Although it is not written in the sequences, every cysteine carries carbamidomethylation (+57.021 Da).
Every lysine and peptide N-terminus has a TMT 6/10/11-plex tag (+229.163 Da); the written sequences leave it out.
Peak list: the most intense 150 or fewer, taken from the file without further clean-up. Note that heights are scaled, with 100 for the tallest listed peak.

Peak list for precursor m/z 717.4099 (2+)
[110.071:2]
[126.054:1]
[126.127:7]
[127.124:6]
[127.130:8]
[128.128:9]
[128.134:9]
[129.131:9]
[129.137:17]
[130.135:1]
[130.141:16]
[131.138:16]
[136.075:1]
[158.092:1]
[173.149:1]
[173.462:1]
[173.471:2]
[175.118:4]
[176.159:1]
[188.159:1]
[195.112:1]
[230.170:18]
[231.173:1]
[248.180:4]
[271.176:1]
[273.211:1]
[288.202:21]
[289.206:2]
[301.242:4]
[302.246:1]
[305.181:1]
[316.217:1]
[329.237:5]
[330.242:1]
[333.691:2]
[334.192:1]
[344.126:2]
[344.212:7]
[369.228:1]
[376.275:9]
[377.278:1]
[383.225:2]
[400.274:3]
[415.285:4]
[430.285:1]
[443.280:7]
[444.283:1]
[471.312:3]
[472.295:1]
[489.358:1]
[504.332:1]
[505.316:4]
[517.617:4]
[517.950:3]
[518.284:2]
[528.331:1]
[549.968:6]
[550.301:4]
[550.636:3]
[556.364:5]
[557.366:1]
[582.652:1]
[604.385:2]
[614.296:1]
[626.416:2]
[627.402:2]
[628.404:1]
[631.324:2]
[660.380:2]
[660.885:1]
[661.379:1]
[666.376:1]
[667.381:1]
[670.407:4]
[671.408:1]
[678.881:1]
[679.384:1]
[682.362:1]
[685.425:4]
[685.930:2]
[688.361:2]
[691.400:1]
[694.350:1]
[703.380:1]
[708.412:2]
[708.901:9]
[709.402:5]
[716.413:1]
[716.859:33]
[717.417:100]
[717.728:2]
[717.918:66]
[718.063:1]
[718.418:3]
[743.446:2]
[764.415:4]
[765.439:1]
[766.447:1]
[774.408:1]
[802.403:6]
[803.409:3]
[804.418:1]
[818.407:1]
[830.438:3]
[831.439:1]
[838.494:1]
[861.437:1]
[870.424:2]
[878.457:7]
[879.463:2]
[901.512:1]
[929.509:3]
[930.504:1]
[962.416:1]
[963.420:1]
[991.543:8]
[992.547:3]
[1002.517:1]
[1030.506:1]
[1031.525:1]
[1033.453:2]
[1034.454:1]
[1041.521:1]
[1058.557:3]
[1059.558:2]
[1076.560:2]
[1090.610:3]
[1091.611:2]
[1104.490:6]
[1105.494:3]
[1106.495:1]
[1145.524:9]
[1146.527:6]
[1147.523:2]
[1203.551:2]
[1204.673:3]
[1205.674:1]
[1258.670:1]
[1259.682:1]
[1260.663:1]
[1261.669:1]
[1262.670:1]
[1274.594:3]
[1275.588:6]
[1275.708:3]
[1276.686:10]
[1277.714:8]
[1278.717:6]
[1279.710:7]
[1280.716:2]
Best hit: NVLNCVEK [99%]
Formula: C56[13C]8H110N14[15N]2O18S; Monoisotopic mass: 1432.8114 Da; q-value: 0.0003; Species: Chaetomium thermophilum; Order taken from the database: none
Assigned peaks: 126.127: reporter ion | 127.124: reporter ion | 127.130: reporter ion | 128.128: reporter ion | 128.134: reporter ion | 129.131: reporter ion | 129.137: reporter ion | 130.135: reporter ion | 130.141: reporter ion | 131.138: reporter ion | 230.170: whole tag | 231.173: whole tag M+1 | 316.217: a_1 | 344.212: b_1 | 376.275: y_1 | 377.278: y_1 M+1 | 415.285: a_2 | 443.280: b_2 | 444.283: b_2 M+1 | 505.316: y_2 | 556.364: b_3 | 557.366: b_3 M+1 | 604.385: y_3 | 670.407: b_4 | 671.408: b_4 M+1 | 708.412: precursor-H2O²⁺ | 708.901: precursor-NH3²⁺ | 709.402: precursor-NH3²⁺ M+1 | 764.415: y_4 | 830.438: b_5 | 831.439: b_5 M+1 | 861.437: y_5-NH3 | 878.457: y_5 | 879.463: y_5 M+1 | 901.512: a_6 | 929.509: b_6 | 930.504: b_6 M+1 | 991.543: y_6 | 992.547: y_6 M+1 | 1041.521: b_7-NH3 | 1058.557: b_7 | 1059.558: b_7 M+1 | 1090.610: y_7 | 1091.611: y_7 M+1

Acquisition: The sample derives from Thermochaetoides thermophila. Digestion: trypsin. The instrument was Q Exactive Plus, and the fragmentation method was HCD.